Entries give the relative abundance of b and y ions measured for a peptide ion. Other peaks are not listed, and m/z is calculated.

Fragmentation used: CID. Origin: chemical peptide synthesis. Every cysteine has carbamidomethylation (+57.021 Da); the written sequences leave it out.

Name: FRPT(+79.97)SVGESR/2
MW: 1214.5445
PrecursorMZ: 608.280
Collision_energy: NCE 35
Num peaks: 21
175.119 2 y1+
262.151 61 y2+
304.177 49 b2+
391.194 5 y3+
401.230 2 b3+
408.168 1 y7++
413.186 2 b7++
448.215 20 y4+
456.695 3 y8++
477.708 3 b8++
534.745 4 y9++
547.283 16 y5+
582.244 16 b4+
634.315 100 y6+
669.276 2 b5+
768.344 8 b6+
815.329 17 y7+
825.365 3 b7+
912.382 46 y8+
954.408 32 b8+
1041.440 1 b9+

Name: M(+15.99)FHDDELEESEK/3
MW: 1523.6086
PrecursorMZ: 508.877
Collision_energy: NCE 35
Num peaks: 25
147.113 1 y1+
246.619 2 y4++
276.155 3 y2+
311.140 5 y5++
331.616 10 b5++
363.187 14 y3+
367.682 25 y6++
396.137 28 b6++
432.170 2 b3+
452.679 45 b7++
489.717 6 y8++
492.230 50 y4+
517.200 6 b8++
547.197 2 b4+
581.721 10 b9++
615.760 4 y10++
621.273 100 y5+
625.237 2 b10++
662.224 5 b5+
689.759 7 b11++
734.357 19 y6+
791.266 52 b6+
863.399 2 y7+
904.351 17 b7+
1033.393 1 b8+

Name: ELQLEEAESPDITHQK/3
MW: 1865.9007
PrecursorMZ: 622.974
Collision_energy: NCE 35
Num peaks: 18
243.134 3 b2+
275.171 1 y2+
371.193 3 b3+
412.230 1 y3+
419.725 7 y7++
463.241 13 y8++
513.278 3 y4+
527.762 10 y9++
613.319 3 b5+
627.802 10 y11++
692.323 100 y12++
741.389 2 y6+
742.362 1 b6+
748.865 87 y13++
796.876 2 b14++
813.399 21 b7+
838.442 6 y7+
925.474 4 y8+

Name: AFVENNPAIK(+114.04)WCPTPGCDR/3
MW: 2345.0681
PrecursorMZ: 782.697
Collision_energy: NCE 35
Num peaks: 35
302.629 3 y5++
318.181 4 b3+
401.679 12 y7++
447.224 3 b4+
450.177 1 y3+
481.695 9 y8++
507.198 3 y4+
561.267 4 b5+
574.734 6 y9++
599.814 2 b10++
604.251 29 y5+
675.310 12 b6+
692.854 9 b11++
695.803 39 y10++
705.298 5 y6+
752.345 9 y11++
772.869 11 b12++
787.864 2 y12++
802.351 100 y7+
821.396 2 b13++
836.390 44 y13++
843.400 5 b8+
871.920 5 b14++
893.412 12 y14++
948.957 1 b16++
950.433 13 y15++
956.484 25 b9+
962.382 22 y8+
1014.954 48 y16++
1064.489 43 y17++
1086.485 1 b18++
1148.461 3 y9+
1198.621 7 b10+
1384.701 4 b11+
1544.731 3 b12+

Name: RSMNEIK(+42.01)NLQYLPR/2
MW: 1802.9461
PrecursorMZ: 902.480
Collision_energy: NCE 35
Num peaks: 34
272.172 12 y2+
375.181 5 b3+
385.256 14 y3+
451.232 3 b7++
489.224 14 b4+
508.253 10 b8++
537.309 12 y8++
548.319 21 y4+
564.795 26 b9++
593.851 1 y9++
618.266 50 b5+
628.824 9 b10++
658.372 19 y10++
676.378 23 y5+
710.356 38 b11++
715.394 14 y11++
731.350 28 b6+
766.898 7 b12++
780.914 7 y12++
789.462 44 y6+
815.424 12 b13++
824.430 12 y13++
1015.499 30 b8+
1073.610 35 y8+
1128.583 16 b9+
1186.694 100 y9+
1256.642 43 b10+
1315.737 9 y10+
1419.705 32 b11+
1429.780 13 y11+
1532.789 79 b12+
1560.820 20 y12+
1629.842 17 b13+
1647.852 52 y13+

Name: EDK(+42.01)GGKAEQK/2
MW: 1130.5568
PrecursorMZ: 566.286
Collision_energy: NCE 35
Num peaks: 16
245.077 2 b2+
275.171 17 y2+
404.214 14 y3+
415.182 22 b3+
444.251 100 y8++
472.204 4 b4+
475.251 23 y4+
493.233 7 b9++
501.764 10 y9++
657.320 8 b6+
660.367 22 y6+
717.389 39 y7+
857.400 13 b8+
887.495 3 y8+
985.458 17 b9+
1002.521 5 y9+

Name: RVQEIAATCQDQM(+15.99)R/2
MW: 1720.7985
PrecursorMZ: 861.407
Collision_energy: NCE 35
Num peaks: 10
450.213 34 y3+
513.278 14 b4+
626.362 7 b5+
697.399 10 b6+
768.436 7 b7+
853.329 34 y6+
1157.573 3 b10+
1209.535 10 y10+
1272.600 100 b11+
1400.659 3 b12+

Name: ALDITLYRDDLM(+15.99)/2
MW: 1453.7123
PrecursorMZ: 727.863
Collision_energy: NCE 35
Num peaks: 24
279.137 7 y2+
300.155 16 b3+
394.164 2 y3+
413.239 9 b4+
509.191 12 y4+
514.287 19 b5+
521.747 1 y8++
578.289 5 y9++
588.798 4 b10++
627.371 30 b6+
635.803 10 y10++
645.340 6 b11++
665.292 42 y5+
692.345 5 y11++
790.435 15 b7+
828.356 100 y6+
941.440 42 y7+
946.536 23 b8+
1042.487 58 y8+
1061.563 7 b9+
1155.571 7 y9+
1176.589 17 b10+
1270.598 8 y10+
1289.674 50 b11+

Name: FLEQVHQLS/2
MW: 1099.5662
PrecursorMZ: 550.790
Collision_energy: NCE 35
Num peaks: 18
219.134 2 y2+
261.160 14 b2+
347.193 2 y3+
390.202 7 b3+
420.714 3 y7++
441.727 15 b7++
477.256 4 y8++
484.251 76 y4+
498.269 100 b8++
518.261 6 b4+
583.320 12 y5+
617.329 9 b5+
711.378 11 y6+
754.388 5 b6+
840.421 41 y7+
882.447 10 b7+
953.505 2 y8+
995.531 5 b8+